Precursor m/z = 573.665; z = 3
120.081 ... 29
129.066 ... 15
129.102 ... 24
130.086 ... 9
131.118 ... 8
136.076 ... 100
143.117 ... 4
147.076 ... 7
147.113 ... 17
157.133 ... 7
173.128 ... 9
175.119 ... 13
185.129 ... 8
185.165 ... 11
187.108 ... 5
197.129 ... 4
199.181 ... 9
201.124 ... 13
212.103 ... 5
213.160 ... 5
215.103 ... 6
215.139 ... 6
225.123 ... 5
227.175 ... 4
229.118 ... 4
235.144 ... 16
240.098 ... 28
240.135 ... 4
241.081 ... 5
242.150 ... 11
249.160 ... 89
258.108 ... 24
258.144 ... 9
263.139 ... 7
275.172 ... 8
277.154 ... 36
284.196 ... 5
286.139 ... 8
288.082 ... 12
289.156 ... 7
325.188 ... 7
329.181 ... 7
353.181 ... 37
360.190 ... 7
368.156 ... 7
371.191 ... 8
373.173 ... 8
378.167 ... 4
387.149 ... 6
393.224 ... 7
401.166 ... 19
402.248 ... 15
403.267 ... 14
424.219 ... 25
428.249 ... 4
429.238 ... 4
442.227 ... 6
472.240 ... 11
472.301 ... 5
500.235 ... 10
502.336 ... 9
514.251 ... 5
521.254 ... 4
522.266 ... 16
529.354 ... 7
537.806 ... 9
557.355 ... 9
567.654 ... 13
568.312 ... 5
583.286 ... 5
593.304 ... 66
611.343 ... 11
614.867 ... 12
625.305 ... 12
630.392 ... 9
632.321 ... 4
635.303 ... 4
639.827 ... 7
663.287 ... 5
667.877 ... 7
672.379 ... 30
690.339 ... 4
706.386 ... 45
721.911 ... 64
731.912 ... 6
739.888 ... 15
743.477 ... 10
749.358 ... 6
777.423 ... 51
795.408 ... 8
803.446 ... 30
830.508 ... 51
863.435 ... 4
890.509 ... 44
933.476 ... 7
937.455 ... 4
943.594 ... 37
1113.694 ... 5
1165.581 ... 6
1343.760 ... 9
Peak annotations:
y1-H2O: 129.10
y1-NH3: 130.09
immonium Y: 136.08
y1: 147.11
a2: 249.16
y2-NH3: 258.14
y2: 275.17
b2: 277.15
internal GLI: 284.20
internal DGL: 286.14
internal DDG: 288.08
internal SLQ: 329.18
internal YVD: 378.17
internal VDDG: 387.15
internal DDGL: 401.17
y3: 403.27
internal SLQV: 428.25
y8²⁺: 472.30
y4: 502.34
y10²⁺: 557.36
p-H2O³⁺: 567.65
y11²⁺: 614.87
y5: 630.39
y12²⁺: 672.38
y13²⁺: 721.91
y6: 743.48
y14²⁺: 803.45
y7: 830.51
y8: 943.59
y10: 1113.69
y12: 1343.76
Sequence: IYVDDGLISLQVKQK
Probability correct: 99%
PTMs: none | Chemical formula: C78H131N19O24 | Theoretical neutral mass: 1717.9614 Da | Matched intensity: 45% | Cleavages seen: 13 of 14 | Protein's organism: Homo sapiens | Order taken from the database: G6-L7

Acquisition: Taxonomy: Homo sapiens. Recorded for this sample: material: glioblastoma cell line cells. Fragmentation mode: HCD.